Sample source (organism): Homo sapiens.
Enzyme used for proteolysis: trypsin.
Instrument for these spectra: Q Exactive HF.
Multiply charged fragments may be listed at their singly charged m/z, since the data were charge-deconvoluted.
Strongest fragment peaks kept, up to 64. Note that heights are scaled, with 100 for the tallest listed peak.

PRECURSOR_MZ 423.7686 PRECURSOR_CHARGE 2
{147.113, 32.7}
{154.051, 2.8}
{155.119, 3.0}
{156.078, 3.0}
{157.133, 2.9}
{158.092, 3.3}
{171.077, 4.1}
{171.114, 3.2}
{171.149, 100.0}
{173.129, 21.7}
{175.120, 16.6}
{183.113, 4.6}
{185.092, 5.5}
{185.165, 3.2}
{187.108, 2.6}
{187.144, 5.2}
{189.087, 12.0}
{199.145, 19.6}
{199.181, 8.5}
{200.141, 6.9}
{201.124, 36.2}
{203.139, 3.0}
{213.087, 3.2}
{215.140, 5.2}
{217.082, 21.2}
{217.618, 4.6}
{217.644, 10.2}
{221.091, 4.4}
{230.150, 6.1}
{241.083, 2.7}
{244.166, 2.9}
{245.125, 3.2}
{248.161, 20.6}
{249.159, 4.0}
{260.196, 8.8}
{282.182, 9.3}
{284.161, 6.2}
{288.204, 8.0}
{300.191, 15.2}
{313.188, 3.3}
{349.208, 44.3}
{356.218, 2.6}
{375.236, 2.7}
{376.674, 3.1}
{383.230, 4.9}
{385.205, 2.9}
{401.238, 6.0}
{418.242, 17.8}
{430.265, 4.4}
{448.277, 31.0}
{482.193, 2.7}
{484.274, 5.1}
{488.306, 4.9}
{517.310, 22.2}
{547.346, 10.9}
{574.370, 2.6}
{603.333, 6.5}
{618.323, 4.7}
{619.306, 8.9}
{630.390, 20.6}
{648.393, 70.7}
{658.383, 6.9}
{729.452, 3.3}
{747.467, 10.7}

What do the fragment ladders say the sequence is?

The neutral mass is 845.523 Da for the 2+ precursor at m/z 423.7686.

y series, read from the C-terminus, starting from water plus a proton (19.018):
y1 147.113: +128.095 = K
y2 248.161: +101.048 = T
y3 349.208: +101.047 = T
y4 448.277: +99.069 = V
y5 547.346: +99.069 = V
y6 648.393: +101.047 = T
y7 747.467: +99.074 = V
Mass difference, last y ion to MH+: 99.06 = V

b series, read from the N-terminus, starting from a proton (1.007):
b2 199.145: +198.138 = maybe V + V
b3 300.191: +101.046 = T

The peptide assignment is VVTVVTTK, for which the calculated mass is 845.522 Da.

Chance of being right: 99%
Annotated peaks: y1 147.113, y2 248.161, y3 349.208, y4 448.277, y5 547.346, y6 648.393, y7 747.467, b2 199.145, b3 300.191, y2-H2O 230.150, y4-H2O 430.265, y7-H2O 729.452, b3-H2O 282.182, a2 171.149, internal-VT-CO 173.129, internal-VT-H2O 183.113, internal-VT 201.124, internal-TVVT 401.238